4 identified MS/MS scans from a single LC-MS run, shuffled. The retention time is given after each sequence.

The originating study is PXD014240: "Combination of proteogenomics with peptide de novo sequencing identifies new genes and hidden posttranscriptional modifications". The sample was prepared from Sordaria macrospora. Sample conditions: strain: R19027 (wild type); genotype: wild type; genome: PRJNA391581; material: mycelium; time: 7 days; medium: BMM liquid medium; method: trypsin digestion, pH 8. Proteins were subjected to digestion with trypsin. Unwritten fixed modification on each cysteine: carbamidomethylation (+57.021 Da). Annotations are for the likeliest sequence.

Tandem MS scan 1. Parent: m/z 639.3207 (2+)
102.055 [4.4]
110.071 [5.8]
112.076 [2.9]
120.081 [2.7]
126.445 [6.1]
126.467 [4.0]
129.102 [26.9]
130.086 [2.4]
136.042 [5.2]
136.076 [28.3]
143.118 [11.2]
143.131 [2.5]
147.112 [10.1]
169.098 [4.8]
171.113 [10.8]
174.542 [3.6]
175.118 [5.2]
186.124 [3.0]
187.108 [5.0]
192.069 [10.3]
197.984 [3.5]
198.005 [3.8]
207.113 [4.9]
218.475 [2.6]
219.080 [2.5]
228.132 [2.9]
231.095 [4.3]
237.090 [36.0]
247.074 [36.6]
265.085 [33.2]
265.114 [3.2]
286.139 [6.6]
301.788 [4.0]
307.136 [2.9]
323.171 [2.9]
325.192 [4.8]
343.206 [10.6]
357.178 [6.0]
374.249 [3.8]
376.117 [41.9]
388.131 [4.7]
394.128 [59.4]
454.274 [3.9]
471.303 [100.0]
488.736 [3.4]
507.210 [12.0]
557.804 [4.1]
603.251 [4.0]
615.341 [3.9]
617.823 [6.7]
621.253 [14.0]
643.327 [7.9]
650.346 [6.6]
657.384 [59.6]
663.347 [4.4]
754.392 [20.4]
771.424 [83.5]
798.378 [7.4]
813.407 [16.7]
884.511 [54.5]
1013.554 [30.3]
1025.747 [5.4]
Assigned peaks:
147.11 y1 +K
374.25 y3 +AR
471.30 y4 +P
657.38 y5 +W
771.42 y6 +N
884.51 y7 +L
1013.55 y8 +E
557.80 y9^2 +T
265.09 b2 +M(diox)T
394.13 b3 +E
507.21 b4 +L
621.25 b5 +N
129.10 y1-18
130.09 y1-17
454.27 y4-17
754.39 y6-17
247.07 b2-18
376.12 b3-18
603.25 b5-18
136.04 a1
237.09 a2
169.10 int PA
228.13 int LN
231.10 int TE
357.18 int ELN
102.06 imm. E
Ranking:
- M(diox)TELNWPARK (90%)
RT (min): 24.2

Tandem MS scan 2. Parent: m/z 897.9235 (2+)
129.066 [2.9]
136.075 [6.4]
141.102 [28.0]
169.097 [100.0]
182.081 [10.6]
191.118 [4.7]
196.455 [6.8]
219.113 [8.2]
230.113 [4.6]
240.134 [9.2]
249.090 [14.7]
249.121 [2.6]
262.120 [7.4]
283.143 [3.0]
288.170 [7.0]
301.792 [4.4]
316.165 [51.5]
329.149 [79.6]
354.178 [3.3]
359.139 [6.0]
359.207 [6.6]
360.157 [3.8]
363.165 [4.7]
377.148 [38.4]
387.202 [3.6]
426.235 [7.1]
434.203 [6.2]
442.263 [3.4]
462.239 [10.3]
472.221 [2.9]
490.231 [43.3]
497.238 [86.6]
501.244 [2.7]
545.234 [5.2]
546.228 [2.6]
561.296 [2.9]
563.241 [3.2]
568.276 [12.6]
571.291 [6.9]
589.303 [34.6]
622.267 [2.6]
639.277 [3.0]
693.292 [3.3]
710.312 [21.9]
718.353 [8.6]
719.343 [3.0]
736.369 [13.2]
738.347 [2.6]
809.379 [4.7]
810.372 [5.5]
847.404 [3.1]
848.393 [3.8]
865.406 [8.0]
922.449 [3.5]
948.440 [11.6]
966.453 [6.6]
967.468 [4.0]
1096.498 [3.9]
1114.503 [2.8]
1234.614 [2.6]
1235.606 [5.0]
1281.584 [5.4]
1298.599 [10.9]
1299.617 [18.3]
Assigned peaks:
182.08 y1 +Y
329.15 y2 +F
497.24 y4 +PA
568.28 y5 +A
249.09 b2 +M(ox)T
377.15 b3 +Q
490.23 b4 +I
589.30 b5 +V
736.37 b6 +F
865.41 b7 +E
966.45 b8 +T
1298.60 b11 +FNA
359.14 b3-18
426.24 b4-64
472.22 b4-18
571.29 b5-18
718.35 b6-18
719.34 b6-17
847.40 b7-18
848.39 b7-17
948.44 b8-18
1096.50 b9-17
1234.61 b11-64
1281.58 b11-17
462.24 a4
141.10 int AP-28
169.10 int AP
191.12 int AF-28
219.11 int AF
230.11 int TQ
240.13 int APA
249.12 int TF
262.12 int FN
316.17 int PAF
354.18 int NAPA
363.17 int TFN
387.20 int APAF
434.20 int TFNA
442.26 int TQIV
136.08 imm. Y
Ranking:
- M(ox)TQIVFETFNAPAFY (99%)
RT (min): 99.6

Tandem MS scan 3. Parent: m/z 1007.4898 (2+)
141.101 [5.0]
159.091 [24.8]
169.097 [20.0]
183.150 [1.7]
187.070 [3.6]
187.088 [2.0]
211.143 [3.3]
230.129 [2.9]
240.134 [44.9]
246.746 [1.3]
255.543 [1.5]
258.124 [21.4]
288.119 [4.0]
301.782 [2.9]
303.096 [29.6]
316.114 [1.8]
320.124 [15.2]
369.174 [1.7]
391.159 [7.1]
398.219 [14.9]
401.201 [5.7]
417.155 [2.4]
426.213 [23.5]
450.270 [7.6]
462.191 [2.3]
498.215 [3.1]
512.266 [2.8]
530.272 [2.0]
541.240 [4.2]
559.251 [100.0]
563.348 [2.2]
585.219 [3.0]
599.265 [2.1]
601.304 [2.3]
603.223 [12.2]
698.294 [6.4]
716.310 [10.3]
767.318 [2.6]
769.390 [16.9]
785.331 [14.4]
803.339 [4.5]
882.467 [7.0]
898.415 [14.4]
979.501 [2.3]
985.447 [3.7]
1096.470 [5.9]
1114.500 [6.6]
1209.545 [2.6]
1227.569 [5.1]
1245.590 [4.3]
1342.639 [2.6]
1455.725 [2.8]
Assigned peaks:
320.12 y2 +WD
391.16 y3 +A
462.19 y4 +A
559.25 y5 +P
769.39 y7 +PI
882.47 y8 +L
187.07 b2 +DA
316.11 b3 +E
417.16 b4 +T
603.22 b6 +GE
716.31 b7 +L
803.34 b8 +S
1245.59 b12
1342.64 b13 +P
1455.73 b14 +I
541.24 y5-18
585.22 b6-18
698.29 b7-18
785.33 b8-18
898.42 b9-18
985.45 b10-18
1114.50 b11-18
1227.57 b12-18
288.12 a3
141.10 int PA-28
169.10 int PA
183.15 int LP-28
211.14 int LP
230.13 int AW-28
240.13 int PAA
258.12 int AW
401.20 int TGEL
426.21 int PAAW
450.27 int PIPAA
159.09 imm. W
Ranking:
- DAETGELSLSELPIPAAWD (99%)
RT (min): 123.0

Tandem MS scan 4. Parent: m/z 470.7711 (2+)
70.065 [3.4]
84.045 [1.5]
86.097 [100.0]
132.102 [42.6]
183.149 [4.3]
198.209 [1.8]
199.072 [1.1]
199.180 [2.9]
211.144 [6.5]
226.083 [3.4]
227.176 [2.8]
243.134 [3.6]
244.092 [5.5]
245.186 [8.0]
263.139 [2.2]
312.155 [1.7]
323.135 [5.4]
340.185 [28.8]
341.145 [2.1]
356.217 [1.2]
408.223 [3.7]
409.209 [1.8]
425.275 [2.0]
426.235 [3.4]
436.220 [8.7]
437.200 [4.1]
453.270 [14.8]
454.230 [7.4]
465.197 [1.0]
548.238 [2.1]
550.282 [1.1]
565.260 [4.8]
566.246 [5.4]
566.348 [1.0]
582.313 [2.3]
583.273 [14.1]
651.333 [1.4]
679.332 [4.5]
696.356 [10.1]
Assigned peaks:
132.10 y1 +L
245.19 y2 +L
244.09 b2 +EN
341.15 b3 +P
454.23 b4 +L
583.27 b5 +E
696.36 b6 +L
227.18 y2-18
226.08 b2-18
323.14 b3-18
436.22 b4-18
437.20 b4-17
565.26 b5-18
566.25 b5-17
679.33 b6-17
426.24 a4
183.15 int PL-28
211.14 int PL
243.13 int LE
340.19 int PLE
356.22 int LEL
453.27 int PLEL
70.07 imm. P
84.05 imm. E-18
86.10 imm. L/I
Ranking:
- ENPLELLL (99%)
RT (min): 105.6